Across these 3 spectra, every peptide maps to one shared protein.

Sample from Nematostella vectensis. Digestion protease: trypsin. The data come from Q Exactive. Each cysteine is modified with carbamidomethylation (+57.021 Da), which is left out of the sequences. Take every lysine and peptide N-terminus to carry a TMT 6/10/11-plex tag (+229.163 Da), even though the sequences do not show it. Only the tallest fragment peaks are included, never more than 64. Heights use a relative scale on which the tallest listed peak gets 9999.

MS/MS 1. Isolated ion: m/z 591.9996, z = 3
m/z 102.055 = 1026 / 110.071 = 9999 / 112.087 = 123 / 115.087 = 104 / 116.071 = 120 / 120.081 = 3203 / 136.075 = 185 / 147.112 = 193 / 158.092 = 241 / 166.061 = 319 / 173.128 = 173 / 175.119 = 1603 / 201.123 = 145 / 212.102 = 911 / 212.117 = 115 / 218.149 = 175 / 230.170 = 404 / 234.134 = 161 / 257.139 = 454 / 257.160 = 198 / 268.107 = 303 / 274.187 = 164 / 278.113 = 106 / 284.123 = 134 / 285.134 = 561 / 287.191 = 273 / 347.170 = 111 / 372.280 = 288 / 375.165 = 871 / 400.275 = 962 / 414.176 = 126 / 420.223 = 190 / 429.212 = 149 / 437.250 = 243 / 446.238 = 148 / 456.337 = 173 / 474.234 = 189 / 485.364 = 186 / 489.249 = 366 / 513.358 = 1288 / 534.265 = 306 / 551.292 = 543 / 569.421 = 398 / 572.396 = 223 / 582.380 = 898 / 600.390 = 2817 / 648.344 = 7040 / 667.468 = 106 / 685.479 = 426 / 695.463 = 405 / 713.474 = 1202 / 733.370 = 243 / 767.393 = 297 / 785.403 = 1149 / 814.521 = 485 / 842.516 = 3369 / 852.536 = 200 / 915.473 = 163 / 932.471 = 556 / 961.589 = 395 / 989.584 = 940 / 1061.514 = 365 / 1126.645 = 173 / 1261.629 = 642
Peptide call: GLLSIEFHPNYVR, probability 99%
Peaks accounted for:
m/z 102.055 = 1026 E immonium / 110.071 = 9999 H immonium / 112.087 = 123 R-17 immonium / 115.087 = 104 none / 116.071 = 120 none / 120.081 = 3203 F immonium / 136.075 = 185 Y immonium / 147.112 = 193 none / 158.092 = 241 y1-17 / 166.061 = 319 none / 173.128 = 173 int(LS-28) / 175.119 = 1603 y1 / 201.123 = 145 int(LS) / 212.102 = 911 int(PN) / 212.117 = 115 none / 218.149 = 175 none / 230.170 = 404 whole tag / 234.134 = 161 none / 257.139 = 454 int(FH-28) / 257.160 = 198 y2-17 / 268.107 = 303 none / 274.187 = 164 y2 / 278.113 = 106 int(NY) / 284.123 = 134 none / 285.134 = 561 int(FH) / 287.191 = 273 b1 / 347.170 = 111 none / 372.280 = 288 a2 / 375.165 = 871 int(PNY) / 400.275 = 962 b2 / 414.176 = 126 int(EFH) / 420.223 = 190 y3-17 / 429.212 = 149 none / 437.250 = 243 y3 / 446.238 = 148 none / 456.337 = 173 none / 474.234 = 189 int(PNYV) / 485.364 = 186 a3 / 489.249 = 366 none / 513.358 = 1288 b3 / 534.265 = 306 y4-17 / 551.292 = 543 y4 / 569.421 = 398 none / 572.396 = 223 a4 / 582.380 = 898 b4-18 / 600.390 = 2817 b4 / 648.344 = 7040 y5 / 667.468 = 106 none / 685.479 = 426 a5 / 695.463 = 405 b5-18 / 713.474 = 1202 b5 / 733.370 = 243 none / 767.393 = 297 none / 785.403 = 1149 y6 / 814.521 = 485 a6 / 842.516 = 3369 b6 / 852.536 = 200 none / 915.473 = 163 none / 932.471 = 556 y7 / 961.589 = 395 a7 / 989.584 = 940 b7 / 1061.514 = 365 y8 / 1126.645 = 173 b8 / 1261.629 = 642 y10

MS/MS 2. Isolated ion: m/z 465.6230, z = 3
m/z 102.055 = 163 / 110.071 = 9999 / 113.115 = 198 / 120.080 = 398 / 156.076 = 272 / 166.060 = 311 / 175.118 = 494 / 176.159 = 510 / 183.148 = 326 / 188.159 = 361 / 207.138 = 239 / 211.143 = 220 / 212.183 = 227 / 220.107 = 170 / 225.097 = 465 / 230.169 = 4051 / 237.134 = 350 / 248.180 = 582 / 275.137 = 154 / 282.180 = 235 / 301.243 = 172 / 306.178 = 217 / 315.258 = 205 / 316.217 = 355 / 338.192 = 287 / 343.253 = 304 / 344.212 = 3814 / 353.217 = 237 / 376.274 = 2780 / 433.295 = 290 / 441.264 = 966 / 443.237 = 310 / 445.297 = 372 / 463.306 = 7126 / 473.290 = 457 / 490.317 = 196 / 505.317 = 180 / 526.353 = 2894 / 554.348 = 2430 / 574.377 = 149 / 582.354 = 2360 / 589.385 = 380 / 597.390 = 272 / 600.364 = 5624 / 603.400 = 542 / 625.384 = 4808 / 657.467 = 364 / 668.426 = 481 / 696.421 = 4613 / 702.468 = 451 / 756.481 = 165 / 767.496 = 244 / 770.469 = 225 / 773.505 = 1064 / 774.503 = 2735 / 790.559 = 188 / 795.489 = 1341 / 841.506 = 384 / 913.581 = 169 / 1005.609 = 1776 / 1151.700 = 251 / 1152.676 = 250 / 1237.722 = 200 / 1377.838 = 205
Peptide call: NPIAAVHSK, probability 99%
Peaks accounted for:
m/z 102.055 = 163 none / 110.071 = 9999 H immonium / 113.115 = 198 none / 120.080 = 398 none / 156.076 = 272 none / 166.060 = 311 none / 175.118 = 494 none / 176.159 = 510 none / 183.148 = 326 int(PI-28) / 188.159 = 361 none / 207.138 = 239 none / 211.143 = 220 int(PI) / 212.183 = 227 none / 220.107 = 170 none / 225.097 = 465 int(HS) / 230.169 = 4051 whole tag / 237.134 = 350 int(VH) / 248.180 = 582 none / 275.137 = 154 none / 282.180 = 235 int(PIA) / 301.243 = 172 none / 306.178 = 217 none / 315.258 = 205 none / 316.217 = 355 a1 / 338.192 = 287 none / 343.253 = 304 none / 344.212 = 3814 b1 / 353.217 = 237 int(PIAA) / 376.274 = 2780 y1 / 433.295 = 290 none / 441.264 = 966 b2 / 443.237 = 310 none / 445.297 = 372 y2-18 / 463.306 = 7126 y2 / 473.290 = 457 none / 490.317 = 196 none / 505.317 = 180 none / 526.353 = 2894 a3 / 554.348 = 2430 b3 / 574.377 = 149 none / 582.354 = 2360 y3-18 / 589.385 = 380 none / 597.390 = 272 a4 / 600.364 = 5624 y3 / 603.400 = 542 none / 625.384 = 4808 b4 / 657.467 = 364 none / 668.426 = 481 a5 / 696.421 = 4613 b5 / 702.468 = 451 none / 756.481 = 165 none / 767.496 = 244 a6 / 770.469 = 225 y5 / 773.505 = 1064 none / 774.503 = 2735 none / 790.559 = 188 none / 795.489 = 1341 b6 / 841.506 = 384 y6 / 913.581 = 169 none / 1005.609 = 1776 none / 1151.700 = 251 none / 1152.676 = 250 none / 1237.722 = 200 none / 1377.838 = 205 none

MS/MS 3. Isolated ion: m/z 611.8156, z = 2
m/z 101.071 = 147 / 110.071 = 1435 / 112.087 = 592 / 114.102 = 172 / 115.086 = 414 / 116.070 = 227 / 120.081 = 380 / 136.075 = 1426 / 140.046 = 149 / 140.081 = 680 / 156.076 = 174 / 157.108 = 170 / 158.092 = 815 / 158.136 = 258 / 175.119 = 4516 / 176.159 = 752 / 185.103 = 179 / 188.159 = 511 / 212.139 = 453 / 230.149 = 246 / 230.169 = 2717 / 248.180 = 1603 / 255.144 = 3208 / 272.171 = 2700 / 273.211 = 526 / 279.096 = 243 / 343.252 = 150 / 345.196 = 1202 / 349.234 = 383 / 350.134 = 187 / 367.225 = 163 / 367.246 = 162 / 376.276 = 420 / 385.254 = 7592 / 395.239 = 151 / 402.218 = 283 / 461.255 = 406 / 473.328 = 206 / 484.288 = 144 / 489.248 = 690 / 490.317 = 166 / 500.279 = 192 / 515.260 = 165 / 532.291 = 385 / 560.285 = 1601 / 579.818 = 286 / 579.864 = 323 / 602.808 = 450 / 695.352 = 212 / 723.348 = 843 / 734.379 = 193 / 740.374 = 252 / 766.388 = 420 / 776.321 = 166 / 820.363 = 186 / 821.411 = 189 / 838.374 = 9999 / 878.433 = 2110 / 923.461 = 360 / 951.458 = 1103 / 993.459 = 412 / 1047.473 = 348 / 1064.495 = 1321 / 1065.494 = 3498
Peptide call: DGSAYDIPR, probability 99%
Peaks accounted for:
m/z 101.071 = 147 none / 110.071 = 1435 none / 112.087 = 592 R-17 immonium / 114.102 = 172 none / 115.086 = 414 none / 116.070 = 227 none / 120.081 = 380 none / 136.075 = 1426 Y immonium / 140.046 = 149 none / 140.081 = 680 none / 156.076 = 174 none / 157.108 = 170 y1-18 / 158.092 = 815 y1-17 / 158.136 = 258 none / 175.119 = 4516 y1 / 176.159 = 752 none / 185.103 = 179 none / 188.159 = 511 none / 212.139 = 453 none / 230.149 = 246 none / 230.169 = 2717 whole tag / 248.180 = 1603 none / 255.144 = 3208 y2-17 / 272.171 = 2700 y2 / 273.211 = 526 none / 279.096 = 243 int(YD) / 343.252 = 150 none / 345.196 = 1202 b1 / 349.234 = 383 none / 350.134 = 187 int(AYD) / 367.225 = 163 none / 367.246 = 162 y3-18 / 376.276 = 420 none / 385.254 = 7592 y3 / 395.239 = 151 none / 402.218 = 283 b2 / 461.255 = 406 a3 / 473.328 = 206 none / 484.288 = 144 none / 489.248 = 690 b3 / 490.317 = 166 none / 500.279 = 192 y4 / 515.260 = 165 none / 532.291 = 385 a4 / 560.285 = 1601 b4 / 579.818 = 286 none / 579.864 = 323 none / 602.808 = 450 prec-18^2 / 695.352 = 212 a5 / 723.348 = 843 b5 / 734.379 = 193 y6 / 740.374 = 252 none / 766.388 = 420 none / 776.321 = 166 none / 820.363 = 186 b6-18 / 821.411 = 189 y7 / 838.374 = 9999 b6 / 878.433 = 2110 y8 / 923.461 = 360 a7 / 951.458 = 1103 b7 / 993.459 = 412 none / 1047.473 = 348 none / 1064.495 = 1321 none / 1065.494 = 3498 none

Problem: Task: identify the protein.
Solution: HHIP-like protein 1 (NEMVEDRAFT_v1g83517, A7RJ26).

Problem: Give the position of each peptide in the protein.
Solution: NPIAAVHSK (187-195), GLLSIEFHPNYVR (242-254), DGSAYDIPR (370-378).

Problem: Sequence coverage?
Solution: 31 of 581 residues, which is 5%.